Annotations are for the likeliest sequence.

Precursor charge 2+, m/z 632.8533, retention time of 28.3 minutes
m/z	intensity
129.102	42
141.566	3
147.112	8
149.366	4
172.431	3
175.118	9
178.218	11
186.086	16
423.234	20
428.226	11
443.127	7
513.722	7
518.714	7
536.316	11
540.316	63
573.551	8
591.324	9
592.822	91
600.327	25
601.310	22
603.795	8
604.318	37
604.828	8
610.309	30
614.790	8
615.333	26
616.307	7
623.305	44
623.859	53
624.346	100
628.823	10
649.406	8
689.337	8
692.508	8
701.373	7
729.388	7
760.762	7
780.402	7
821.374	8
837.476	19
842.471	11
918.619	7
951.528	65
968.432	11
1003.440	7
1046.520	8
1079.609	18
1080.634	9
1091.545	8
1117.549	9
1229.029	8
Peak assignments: 175.118: y1 | 423.234: y3 | 536.316: y4 | 649.406: y5 | 837.476: y7 | 951.528: y8 | 1079.609: y9 | 540.316: y9++ | 186.086: b2 | 428.226: b4 | 616.307: b6 | 729.388: b7 | 842.471: b8 | 623.859: precursor-H2O++ | 624.346: precursor-NH3++
First choice: GQKNSTLIFTR
Match confidence: very strong, 99%
Mods: none
Theoretical neutral mass: 1263.6935 Da
Error: -1.2 ppm
Bond coverage: 7 of 10
Precursor neutral mass: 1263.692 Da

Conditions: Experimental condition: run type: standard. Fragmentation method: HCD. The sample consists of synthetic peptides.